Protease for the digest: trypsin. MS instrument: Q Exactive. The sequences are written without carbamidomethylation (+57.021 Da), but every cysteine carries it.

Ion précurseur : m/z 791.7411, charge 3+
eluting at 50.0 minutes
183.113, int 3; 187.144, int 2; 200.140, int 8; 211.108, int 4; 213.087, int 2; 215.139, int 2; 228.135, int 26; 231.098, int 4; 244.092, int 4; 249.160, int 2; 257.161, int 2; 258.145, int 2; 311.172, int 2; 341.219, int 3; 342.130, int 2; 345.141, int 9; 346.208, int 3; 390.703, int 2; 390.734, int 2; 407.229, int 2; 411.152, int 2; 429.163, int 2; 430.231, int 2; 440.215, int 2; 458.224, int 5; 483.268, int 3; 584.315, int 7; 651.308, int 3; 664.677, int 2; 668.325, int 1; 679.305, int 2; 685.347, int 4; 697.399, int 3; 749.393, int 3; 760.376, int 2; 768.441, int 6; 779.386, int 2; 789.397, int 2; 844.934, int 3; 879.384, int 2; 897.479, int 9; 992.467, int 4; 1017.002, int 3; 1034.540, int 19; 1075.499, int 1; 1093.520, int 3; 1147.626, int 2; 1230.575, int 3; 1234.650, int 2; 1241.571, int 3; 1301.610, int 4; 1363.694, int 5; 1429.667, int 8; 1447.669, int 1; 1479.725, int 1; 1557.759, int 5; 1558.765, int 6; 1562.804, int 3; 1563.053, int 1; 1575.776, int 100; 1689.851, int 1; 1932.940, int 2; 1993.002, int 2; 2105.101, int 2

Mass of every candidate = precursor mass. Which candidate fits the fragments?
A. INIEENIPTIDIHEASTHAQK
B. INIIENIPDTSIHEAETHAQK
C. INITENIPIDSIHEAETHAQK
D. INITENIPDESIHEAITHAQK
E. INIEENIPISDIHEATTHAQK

Answer: D
Matched fragment ions of the b and y series: 6 for A, 7 for B, 9 for C, 16 for D and 7 for E.

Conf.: very strong, 99%
Peak assignments: y3 at 346.208; y4 at 483.268; y5 at 584.315; y6 at 697.399; y7 at 768.441; y8 at 897.479; y9 at 1034.540; y10 at 1147.626; y11 at 1234.650; y12 at 1363.694; y14 at 1575.776; y15(2+) at 844.934; y18(2+) at 1017.002; b2 at 228.135; b3 at 341.219; b6 at 685.347; y2-18 at 257.161; y2-17 at 258.145; y14-18 at 1557.759; y14-18(2+) at 779.386; b2-17 at 211.108; b6-17 at 668.325; a2 at 200.140; int(IT-28) at 187.144; int(PD) at 213.087; int(IT) at 215.139; int(TE) at 231.098; int(EN) at 244.092; int(PDE) at 342.130; int(TEN) at 345.141; int(PDES) at 429.163; int(NIPD) at 440.215; int(NITE) at 458.224; int(PDESIH) at 679.305; y14-18 isotope at 1558.765